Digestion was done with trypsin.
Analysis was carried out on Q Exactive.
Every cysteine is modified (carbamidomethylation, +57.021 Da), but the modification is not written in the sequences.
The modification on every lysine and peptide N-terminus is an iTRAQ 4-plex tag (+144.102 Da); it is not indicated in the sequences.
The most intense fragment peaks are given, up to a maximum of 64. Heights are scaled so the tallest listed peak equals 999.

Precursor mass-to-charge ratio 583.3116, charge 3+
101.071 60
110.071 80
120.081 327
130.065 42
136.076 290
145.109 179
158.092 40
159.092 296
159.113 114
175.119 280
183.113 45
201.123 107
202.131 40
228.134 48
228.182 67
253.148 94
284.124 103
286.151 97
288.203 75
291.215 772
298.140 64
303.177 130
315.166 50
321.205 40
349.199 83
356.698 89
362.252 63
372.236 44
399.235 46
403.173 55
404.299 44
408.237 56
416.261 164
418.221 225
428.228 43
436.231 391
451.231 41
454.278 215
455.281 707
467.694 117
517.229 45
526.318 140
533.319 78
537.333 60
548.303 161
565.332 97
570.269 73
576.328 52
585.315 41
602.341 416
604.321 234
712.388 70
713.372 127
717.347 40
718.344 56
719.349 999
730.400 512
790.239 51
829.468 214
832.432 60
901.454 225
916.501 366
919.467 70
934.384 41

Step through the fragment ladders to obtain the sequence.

Taking the precursor at m/z 583.3116 with its charge of 3+, we get a neutral mass of 1746.913 Da.

Here is the y series, read from the C-terminus and starting from water plus a proton (19.018):
y1 175.119: +156.101 = R
y2 303.177: +128.058 = Q
y3 416.261: +113.084 = L/I
y4 602.341: +186.080 = W
y5 730.400: +128.059 = Q
y6 829.468: +99.068 = V
y7 916.501: +87.033 = S
What remains between the final y ion and the whole peptide (MH+)? 831.42 = a gap, not read here

The b ions, taken from the N-terminus, build up from a proton (1.007):
b1 202.131: +201.124 = G with the terminal +144.10
b2 349.199: +147.068 = F
b3 436.231: +87.032 = S
b5 604.321: +168.090 = a gap (could be A + P, in either order)
b6 719.349: +115.028 = D
b7 832.432: +113.083 = L/I
b8 919.467: +87.035 = S

What the steps support is GFS[gap 168.090]DLSVQWLQR; they leave the rest open. L = Leu or Ile.

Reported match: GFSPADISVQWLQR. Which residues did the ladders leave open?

PA accounts for the 168.090 gap (calc. 168.090).
Total: 1746.918 Da calculated, 1746.913 Da from the precursor.

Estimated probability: 99%
Assigned peaks: 175.119 y1; 303.177 y2; 416.261 y3; 602.341 y4; 730.400 y5; 829.468 y6; 916.501 y7; 202.131 b1; 349.199 b2; 436.231 b3; 604.321 b5; 719.349 b6; 832.432 b7; 919.467 b8; 158.092 y1-NH3; 286.151 y2-NH3; 399.235 y3-NH3; 585.315 y4-NH3; 713.372 y5-NH3; 418.221 b3-H2O; 901.454 b8-H2O; 321.205 a2; 408.237 a3; 576.328 a5; 183.113 internal IS-H2O; 201.123 internal IS; 228.134 internal VQ; 284.124 internal PAD; 315.166 internal SVQ; 428.228 internal QWL; 101.071 immonium Q; 120.081 immonium F; 159.092 immonium W; 145.109 intact tag